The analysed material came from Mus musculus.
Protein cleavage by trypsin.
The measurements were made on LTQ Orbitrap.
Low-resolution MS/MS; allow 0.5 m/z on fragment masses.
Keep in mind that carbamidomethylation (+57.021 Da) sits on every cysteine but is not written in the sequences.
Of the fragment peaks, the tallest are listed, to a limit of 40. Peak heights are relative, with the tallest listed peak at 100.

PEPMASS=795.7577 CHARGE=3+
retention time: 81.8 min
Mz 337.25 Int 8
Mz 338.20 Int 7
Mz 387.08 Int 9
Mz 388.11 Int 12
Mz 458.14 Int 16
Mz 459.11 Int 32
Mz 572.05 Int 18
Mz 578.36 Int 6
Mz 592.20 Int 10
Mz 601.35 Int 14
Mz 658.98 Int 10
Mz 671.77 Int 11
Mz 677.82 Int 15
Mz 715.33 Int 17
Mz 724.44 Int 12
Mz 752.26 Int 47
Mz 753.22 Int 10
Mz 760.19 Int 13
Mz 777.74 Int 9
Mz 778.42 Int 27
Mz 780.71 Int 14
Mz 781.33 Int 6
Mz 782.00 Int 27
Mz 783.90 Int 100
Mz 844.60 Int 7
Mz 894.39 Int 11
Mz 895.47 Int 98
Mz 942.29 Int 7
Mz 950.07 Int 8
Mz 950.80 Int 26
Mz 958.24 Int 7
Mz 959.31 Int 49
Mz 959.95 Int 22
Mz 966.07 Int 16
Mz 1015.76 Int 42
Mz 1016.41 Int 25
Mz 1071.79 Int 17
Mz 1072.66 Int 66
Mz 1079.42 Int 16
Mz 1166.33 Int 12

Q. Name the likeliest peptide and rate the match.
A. QLLLQTQLMDQLQHEEVQGK[Label:13C(6)] [99%]

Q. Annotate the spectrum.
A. 895.47 (y15++), 1072.66 (y18++), 959.31 (y16++), 1015.76 (b17-H2O++ or y17++), 715.33 (y12-H2O++ or y18+++), 966.07 (b16-H2O++), 677.82 (y17+++), 601.35 (y10++), 780.71 (y13++), 724.44 (y12++), 658.98 (y11++), 777.74 (b13++), 337.25 (b3-H2O), 942.29 (y8-H2O), 578.36 (b5-H2O)

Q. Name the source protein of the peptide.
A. Golgin subfamily A member 2 (Golga2, Q921M4), residues 646 to 665.

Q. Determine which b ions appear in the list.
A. b13.

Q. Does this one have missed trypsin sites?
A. No, none.

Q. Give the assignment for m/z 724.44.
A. The signal at m/z 724.44 is annotated y12++: the last 12 residues (MDQLQHEEVQGK), charge 2+.